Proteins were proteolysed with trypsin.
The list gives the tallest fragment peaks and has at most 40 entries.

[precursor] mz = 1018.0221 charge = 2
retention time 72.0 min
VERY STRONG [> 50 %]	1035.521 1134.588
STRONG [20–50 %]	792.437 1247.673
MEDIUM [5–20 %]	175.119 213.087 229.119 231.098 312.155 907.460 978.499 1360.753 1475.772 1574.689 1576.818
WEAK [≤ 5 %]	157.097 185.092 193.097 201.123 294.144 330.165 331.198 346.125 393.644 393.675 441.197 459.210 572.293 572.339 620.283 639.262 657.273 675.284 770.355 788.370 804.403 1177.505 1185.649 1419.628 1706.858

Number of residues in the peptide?
The peptide has 19 residues.

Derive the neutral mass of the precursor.
Applying (m/z − 1.00728) × 2 yields 2034.030 Da.

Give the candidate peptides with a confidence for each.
{"ETVETDLLVGADGFNSLVR": "high"}

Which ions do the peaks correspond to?
157.097 → internal-VG
175.119 → y1
201.123 → internal-TV
213.087 → b2-H2O
229.119 → internal-VE
231.098 → b2
312.155 → b3-H2O
330.165 → b3
346.125 → internal-ETD
441.197 → b4-H2O
459.210 → b4
657.273 → b6-H2O
675.284 → b6
770.355 → b7-H2O
788.370 → b7
792.437 → y7
907.460 → y8
978.499 → y9
1035.521 → y10
1134.588 → y11
1247.673 → y12
1360.753 → y13
1475.772 → y14
1576.818 → y15

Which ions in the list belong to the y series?
y1, y7, y8, y9, y10, y11, y12, y13, y14 and y15.

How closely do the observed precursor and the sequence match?
The theoretical value, m/z 1018.0208, yields a relative error of +1.3 ppm.

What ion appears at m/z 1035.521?
m/z 1035.521 represents y10, namely the last 10 residues (GADGFNSLVR), charge 1+.